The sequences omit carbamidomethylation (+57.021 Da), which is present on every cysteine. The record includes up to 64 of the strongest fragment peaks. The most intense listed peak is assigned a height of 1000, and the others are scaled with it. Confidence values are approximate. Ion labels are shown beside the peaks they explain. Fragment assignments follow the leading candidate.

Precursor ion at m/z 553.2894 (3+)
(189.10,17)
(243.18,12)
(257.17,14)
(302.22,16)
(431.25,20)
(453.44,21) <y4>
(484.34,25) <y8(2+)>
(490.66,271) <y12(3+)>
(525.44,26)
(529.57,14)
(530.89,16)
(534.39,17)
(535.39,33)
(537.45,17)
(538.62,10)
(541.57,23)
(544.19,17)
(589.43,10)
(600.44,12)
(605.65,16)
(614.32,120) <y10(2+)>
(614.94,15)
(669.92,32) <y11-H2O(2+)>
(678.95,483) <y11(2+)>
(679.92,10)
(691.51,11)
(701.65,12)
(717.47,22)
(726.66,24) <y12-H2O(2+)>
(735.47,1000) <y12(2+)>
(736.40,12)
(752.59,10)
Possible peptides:
1. GMIELFEHTFGLQK(+8.01) 99%
Mods: a heavy SILAC label on K14 | Molecular formula: C70[13C]6H116N16[15N]2O21S | Monoisotopic mass: 1656.8425 Da | Error: +2.3 ppm | Bond coverage: 5 of 13 | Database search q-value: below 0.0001 | Source protein: Uncharacterized protein (NWMN_2557, A0A0H3KAQ6) | Neutral mass: 1656.846 Da | Stretches of unproven order: G1-M2, L5-F6, E7-F10, G11-K14

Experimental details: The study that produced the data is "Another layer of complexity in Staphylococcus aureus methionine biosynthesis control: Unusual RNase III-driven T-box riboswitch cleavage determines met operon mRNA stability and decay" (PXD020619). Source species: Staphylococcus aureus subsp. aureus str. Newman. Proteolysis: trypsin. The spectra were recorded with CID fragmentation. Fragment tolerance: 0.5 m/z.